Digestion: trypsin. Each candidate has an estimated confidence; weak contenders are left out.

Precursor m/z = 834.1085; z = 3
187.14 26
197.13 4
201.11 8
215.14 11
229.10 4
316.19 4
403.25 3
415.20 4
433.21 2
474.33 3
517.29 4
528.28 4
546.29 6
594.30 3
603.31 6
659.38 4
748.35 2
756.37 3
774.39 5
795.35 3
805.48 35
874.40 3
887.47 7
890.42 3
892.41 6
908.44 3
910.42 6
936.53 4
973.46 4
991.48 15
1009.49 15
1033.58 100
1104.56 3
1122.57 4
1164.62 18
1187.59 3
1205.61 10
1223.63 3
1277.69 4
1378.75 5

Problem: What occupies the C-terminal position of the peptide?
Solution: K, that is, lysine.

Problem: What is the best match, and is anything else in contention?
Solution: TLTSSFESGVITLMPMPSFTLIK
Probability correct: 99%

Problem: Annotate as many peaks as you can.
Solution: 1033.58 (y9), 805.48 (y7), 187.14 (y3^2), 1164.62 (y10), 991.48 (b10-H2O), 1009.49 (b10), 215.14 (b2), 1205.61 (b12-H2O), 201.11 (internal MP-CO), 892.41 (b9-H2O), 546.29 (internal PSFTL), 910.42 (b9), 1378.75 (y12), 936.53 (y8), 1277.69 (y11), 229.10 (internal MP), 197.13 (b2-H2O), 659.38 (internal PSFTLI), 316.19 (b3), 1122.57 (b11), 517.29 (y9^2), 1104.56 (b11-H2O), 474.33 (y4), 403.25 (y7^2), 1223.63 (b12), 433.21 (internal PSFT), 748.35 (b7-H2O)

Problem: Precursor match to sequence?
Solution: The deviation from the calculated m/z of 834.1074 is +1.3 ppm.

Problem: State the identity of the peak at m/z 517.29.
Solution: The peak at m/z 517.29 belongs to y9^2, i.e. the last 9 residues (PMPSFTLIK), charge 2+.